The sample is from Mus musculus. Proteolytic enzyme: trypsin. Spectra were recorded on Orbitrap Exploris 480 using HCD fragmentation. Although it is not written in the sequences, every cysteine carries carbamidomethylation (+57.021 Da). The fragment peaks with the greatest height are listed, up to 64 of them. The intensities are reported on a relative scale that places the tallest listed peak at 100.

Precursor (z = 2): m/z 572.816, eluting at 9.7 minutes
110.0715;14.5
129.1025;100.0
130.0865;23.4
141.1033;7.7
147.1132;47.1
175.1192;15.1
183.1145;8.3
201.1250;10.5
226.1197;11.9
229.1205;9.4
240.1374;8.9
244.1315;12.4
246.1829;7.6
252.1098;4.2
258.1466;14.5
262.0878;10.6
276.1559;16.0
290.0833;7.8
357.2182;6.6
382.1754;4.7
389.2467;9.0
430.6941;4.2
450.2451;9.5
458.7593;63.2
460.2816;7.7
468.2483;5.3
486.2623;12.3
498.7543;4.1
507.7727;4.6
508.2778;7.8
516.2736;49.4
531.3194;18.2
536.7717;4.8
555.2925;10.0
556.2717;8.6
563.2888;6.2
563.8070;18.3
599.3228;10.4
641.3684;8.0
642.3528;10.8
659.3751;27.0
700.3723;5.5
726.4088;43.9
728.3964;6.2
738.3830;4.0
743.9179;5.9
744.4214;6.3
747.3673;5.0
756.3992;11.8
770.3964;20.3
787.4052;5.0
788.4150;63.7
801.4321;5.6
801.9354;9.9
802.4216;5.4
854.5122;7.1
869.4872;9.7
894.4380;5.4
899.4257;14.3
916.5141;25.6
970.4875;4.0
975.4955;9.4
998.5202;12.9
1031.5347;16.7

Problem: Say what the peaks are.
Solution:
ion	m/z
y1-H2O	129.1025
y1-NH3	130.0865
y1	147.1132
a2	201.1250
b2	229.1205
int DK	244.1315
y2-H2O	258.1466
y2	276.1559
b3	357.2182
y3	389.2467
y8-NH3²⁺	450.2451
y8²⁺	458.7593
y4	460.2816
b4-H2O	468.2483
b4	486.2623
y9²⁺	516.2736
y5	531.3194
parent-H2O²⁺	563.8070
y6-H2O	641.3684
y6-NH3	642.3528
y6	659.3751
a7	728.3964
b7-H2O	738.3830
b7	756.3992
y7-H2O	770.3964
y7	788.4150
b8	869.4872
y8	916.5141
b9	998.5202
y9	1031.5347

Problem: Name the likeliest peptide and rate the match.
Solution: LDKEQAALEK [99%]

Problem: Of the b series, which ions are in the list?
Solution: b2, b3, b4, b7, b8 and b9.

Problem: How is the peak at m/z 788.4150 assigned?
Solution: The peak at m/z 788.4150 comes from y7, that is, the last 7 residues (EQAALEK), charge 1+.